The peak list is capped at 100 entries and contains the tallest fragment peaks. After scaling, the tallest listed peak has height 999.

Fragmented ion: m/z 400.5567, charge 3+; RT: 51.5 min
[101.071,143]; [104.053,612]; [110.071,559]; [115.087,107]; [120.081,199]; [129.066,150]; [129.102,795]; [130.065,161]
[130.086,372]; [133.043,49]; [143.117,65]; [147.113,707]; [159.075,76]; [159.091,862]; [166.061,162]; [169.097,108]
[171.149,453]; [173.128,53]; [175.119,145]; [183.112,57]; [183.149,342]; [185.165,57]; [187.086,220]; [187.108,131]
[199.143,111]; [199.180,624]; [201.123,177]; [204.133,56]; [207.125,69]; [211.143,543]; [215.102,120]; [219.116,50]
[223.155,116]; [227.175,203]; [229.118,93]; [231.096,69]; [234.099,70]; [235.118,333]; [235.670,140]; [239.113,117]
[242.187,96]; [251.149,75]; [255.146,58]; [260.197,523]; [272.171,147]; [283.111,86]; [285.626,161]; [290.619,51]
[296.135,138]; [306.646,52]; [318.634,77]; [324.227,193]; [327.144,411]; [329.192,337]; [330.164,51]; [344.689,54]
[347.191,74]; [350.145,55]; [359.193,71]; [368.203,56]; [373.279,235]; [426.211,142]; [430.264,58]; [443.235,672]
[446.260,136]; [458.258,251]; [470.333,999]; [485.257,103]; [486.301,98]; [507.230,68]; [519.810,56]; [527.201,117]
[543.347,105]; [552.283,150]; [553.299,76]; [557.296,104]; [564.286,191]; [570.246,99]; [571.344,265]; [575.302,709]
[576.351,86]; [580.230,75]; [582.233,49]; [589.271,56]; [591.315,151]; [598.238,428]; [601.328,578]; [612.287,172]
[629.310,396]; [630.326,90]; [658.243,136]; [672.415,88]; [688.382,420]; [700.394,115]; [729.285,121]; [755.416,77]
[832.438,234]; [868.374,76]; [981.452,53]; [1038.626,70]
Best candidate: KTEVIWNGPR (confidence 0.99)
Mods: none
Elemental formula: C54H86N16O15
Monoisotopic mass: 1198.6459 Da
Share of listed intensity explained: 18%
Bond coverage: 7 of 9
Precursor neutral mass: 1198.648 Da
Residues the ladder does not order: K1-E3
Fragment matches:
159.091  imm. W
175.119  y1+
255.146  y2-NH3+
272.171  y2+
306.646  y5-NH3++
329.192  y3+
359.193  b3+
426.211  y4-NH3+
430.264  a4+
443.235  y4+
458.258  b4+
543.347  a5+
571.344  b5+
612.287  y5-NH3+
629.310  y5+
Likely co-fragmented peptide: AGTHC(+57.02)AMPLLK (3+), giving b2+ 129.066, y1+ 147.113, y2+ 260.197, y3+ 373.279, y4+ 470.333, b5+ 527.201, b6+ 598.238, y7+ 832.438

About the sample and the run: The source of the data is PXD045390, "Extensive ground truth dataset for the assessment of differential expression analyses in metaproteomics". Proteins were cut into peptides with trypsin. Run on Orbitrap Exploris 480, fragmented with HCD.